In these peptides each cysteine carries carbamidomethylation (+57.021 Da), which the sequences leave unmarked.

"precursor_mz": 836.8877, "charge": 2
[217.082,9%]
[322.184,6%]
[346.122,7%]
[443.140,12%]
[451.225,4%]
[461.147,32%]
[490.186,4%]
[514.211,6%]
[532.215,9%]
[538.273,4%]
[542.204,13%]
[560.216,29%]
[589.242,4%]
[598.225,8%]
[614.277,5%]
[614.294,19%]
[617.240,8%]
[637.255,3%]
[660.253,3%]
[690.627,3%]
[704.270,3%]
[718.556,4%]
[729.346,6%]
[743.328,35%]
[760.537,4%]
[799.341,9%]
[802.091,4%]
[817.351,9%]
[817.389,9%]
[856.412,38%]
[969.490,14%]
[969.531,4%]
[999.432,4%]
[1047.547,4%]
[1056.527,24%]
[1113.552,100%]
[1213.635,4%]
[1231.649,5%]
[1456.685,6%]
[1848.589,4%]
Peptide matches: {"SEEDVGSLIEYEFR": "99%"}
Mods: none
Calculated mass: 1671.7628 Da
Matched intensity: 80%
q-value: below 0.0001
Source protein: Integrin alpha-6 (ITGA6, E1BFQ6)
Position in protein: 861-874
Matched peaks:
1113.552,y9
856.412,y6
743.328,y5
461.147,b4
560.216,b5
1056.527,y8
614.294,y4
969.490,y7
542.204,b5-18
443.140,b4-18
799.341,b8-18
217.082,b2
817.351,b8
617.240,b6
346.122,b3
322.184,y2
1456.685,y12
451.225,y3
589.242,a6
704.270,b7

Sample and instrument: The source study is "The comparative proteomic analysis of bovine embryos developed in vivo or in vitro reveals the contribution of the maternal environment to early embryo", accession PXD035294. organism=Bos taurus. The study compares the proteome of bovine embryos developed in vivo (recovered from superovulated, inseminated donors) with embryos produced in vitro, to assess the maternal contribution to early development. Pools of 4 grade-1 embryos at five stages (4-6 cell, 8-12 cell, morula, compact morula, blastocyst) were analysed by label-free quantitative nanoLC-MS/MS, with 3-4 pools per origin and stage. Digestion was done with trypsin. Measured on timsTOF.